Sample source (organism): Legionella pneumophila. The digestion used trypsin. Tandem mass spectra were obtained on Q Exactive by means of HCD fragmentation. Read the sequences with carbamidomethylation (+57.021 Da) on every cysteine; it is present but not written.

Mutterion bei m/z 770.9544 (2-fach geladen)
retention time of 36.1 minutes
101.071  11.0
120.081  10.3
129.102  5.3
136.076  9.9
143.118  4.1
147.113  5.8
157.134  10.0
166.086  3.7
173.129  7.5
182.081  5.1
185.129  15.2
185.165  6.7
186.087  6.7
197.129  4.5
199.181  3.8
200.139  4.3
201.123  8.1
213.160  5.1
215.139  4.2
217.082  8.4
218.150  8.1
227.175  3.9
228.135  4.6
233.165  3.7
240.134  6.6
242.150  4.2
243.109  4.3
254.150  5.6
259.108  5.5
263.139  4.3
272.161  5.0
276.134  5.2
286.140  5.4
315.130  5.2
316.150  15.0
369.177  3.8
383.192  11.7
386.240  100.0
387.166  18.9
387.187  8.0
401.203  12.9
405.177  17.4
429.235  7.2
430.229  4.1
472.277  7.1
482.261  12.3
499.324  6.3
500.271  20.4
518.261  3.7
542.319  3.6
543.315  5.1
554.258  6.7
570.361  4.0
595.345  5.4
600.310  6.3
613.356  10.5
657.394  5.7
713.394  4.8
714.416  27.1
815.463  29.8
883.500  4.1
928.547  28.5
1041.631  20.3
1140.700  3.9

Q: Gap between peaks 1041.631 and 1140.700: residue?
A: Observed difference: 99.069. Matching residue: valine (V). Residue mass: 99.068.

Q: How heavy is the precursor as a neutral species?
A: By the relation M = (m/z − 1.00728) × 2, M is 1539.894 Da.

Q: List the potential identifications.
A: ALSQ(+0.98)VILTGSAIPAAK (prob. 0.99)

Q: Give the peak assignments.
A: 129.102 = y1-H2O, 147.113 = y1, 157.134 = a2, 185.129 = b2, 185.165 = int(VI-CO), 197.129 = int(LT-H2O), 199.181 = int(IL-CO), 200.139 = y2-H2O, 201.123 = y2-NH3, 213.160 = int(VI), 215.139 = int(LT), 217.082 = int(SQ(+0.98)), 218.150 = y2, 227.175 = int(IL), 240.134 = int(PAA), 254.150 = b3-H2O, 272.161 = b3, 316.150 = int(SQ(+0.98)V), 383.192 = b4-H2O, 386.240 = y4, 401.203 = b4, 429.235 = int(LSQ(+0.98)V), 472.277 = a5, 482.261 = b5-H2O, 499.324 = y5, 500.271 = b5, 570.361 = y6, 595.345 = b6-H2O, 613.356 = b6, 657.394 = y7, 714.416 = y8, 815.463 = y9, 928.547 = y10, 1041.631 = y11, 1140.700 = y12

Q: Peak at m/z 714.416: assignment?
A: m/z 714.416 represents y8, namely the last 8 residues (GSAIPAAK), charge 1+.

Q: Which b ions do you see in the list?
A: b2, b3, b4, b5 and b6.

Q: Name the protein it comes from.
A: enoyl-CoA hydratase (JBJ86_02880, A0AAN5PHH2), residues 164 to 179; number of other genes with the same peptide: 2.

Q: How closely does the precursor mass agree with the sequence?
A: Referenced to the computed m/z of 770.9509, the error is +4.6 ppm.